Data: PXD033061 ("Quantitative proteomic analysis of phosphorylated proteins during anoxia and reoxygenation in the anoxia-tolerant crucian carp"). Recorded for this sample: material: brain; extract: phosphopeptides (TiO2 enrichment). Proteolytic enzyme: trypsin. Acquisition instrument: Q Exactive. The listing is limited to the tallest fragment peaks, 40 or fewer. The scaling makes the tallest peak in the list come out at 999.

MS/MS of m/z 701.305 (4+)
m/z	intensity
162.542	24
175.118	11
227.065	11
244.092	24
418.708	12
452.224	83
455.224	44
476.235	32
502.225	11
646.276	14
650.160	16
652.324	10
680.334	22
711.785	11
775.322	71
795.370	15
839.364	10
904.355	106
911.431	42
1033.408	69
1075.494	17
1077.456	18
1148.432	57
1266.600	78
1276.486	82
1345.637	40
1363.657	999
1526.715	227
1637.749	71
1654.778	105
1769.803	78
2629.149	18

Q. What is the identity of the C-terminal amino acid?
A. R, that is, arginine.

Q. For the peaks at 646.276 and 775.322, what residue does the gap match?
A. With a residue mass of 129.043, glutamate (E) matches the gap of 129.046.

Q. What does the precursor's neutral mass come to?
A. M = (m/z − 1.00728) × 4 = 2801.191 Da.

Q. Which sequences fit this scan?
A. DTERGSEEEDQYPSLDRDLDYNR 99%

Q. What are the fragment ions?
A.
y1+	175.118
DQ internal	244.092
y3+	452.224
y11+++	455.224
y7++	476.235
b4+	502.225
b6+	646.276
y5+	680.334
b7+	775.322
y6+	795.370
b8+	904.355
b9+	1033.408
b10+	1148.432
y10+	1266.600
b11+	1276.486
y11-H2O+	1345.637
y11+	1363.657
y12+	1526.715
y13-NH3+	1637.749
y13+	1654.778
y14+	1769.803